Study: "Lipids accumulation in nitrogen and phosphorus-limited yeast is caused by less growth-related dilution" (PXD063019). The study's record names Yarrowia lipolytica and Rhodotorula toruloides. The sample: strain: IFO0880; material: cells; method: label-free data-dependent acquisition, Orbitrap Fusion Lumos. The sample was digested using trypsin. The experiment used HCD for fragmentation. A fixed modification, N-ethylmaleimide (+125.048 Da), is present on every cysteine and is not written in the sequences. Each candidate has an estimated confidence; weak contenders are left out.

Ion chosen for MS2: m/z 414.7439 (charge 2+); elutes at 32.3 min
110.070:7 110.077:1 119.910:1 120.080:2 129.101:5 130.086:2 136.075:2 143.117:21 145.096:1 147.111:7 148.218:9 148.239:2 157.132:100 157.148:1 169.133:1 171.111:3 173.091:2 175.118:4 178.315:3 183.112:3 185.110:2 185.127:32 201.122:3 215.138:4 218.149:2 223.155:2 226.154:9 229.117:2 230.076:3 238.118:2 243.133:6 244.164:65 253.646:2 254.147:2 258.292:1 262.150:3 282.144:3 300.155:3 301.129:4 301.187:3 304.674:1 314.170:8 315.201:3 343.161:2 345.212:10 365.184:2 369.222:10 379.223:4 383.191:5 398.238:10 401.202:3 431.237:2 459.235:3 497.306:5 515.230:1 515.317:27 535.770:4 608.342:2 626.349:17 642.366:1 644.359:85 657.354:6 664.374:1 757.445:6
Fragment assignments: y1-H2O at 129.101, y1-NH3 at 130.086, VA-CO internal at 143.117, AT-CO internal at 145.096, y1 at 147.111, a2 at 157.132, VA internal at 171.111, AT internal at 173.091, b2 at 185.127, EV-CO internal at 201.122, LE-CO internal at 215.138, y2-H2O at 226.154, EV internal at 229.117, LE internal at 243.133, y2 at 244.164, EVA-H2O internal at 282.144, EVA internal at 300.155, b3 at 314.170, y3 at 345.212, y7(2+) at 379.223, y4-H2O at 398.238, EVAT internal at 401.202, y5-H2O at 497.306, y5 at 515.317, y6-H2O at 626.349, y6 at 644.359, y7 at 757.445
Peptide: ALEVATPK
Estimated probability: 99%
Modified residues: none
Molecular formula: C37H65N9O12
Precursor mass error: -2.4 ppm
Share of listed intensity explained: 80%
Bond coverage: 6 of 7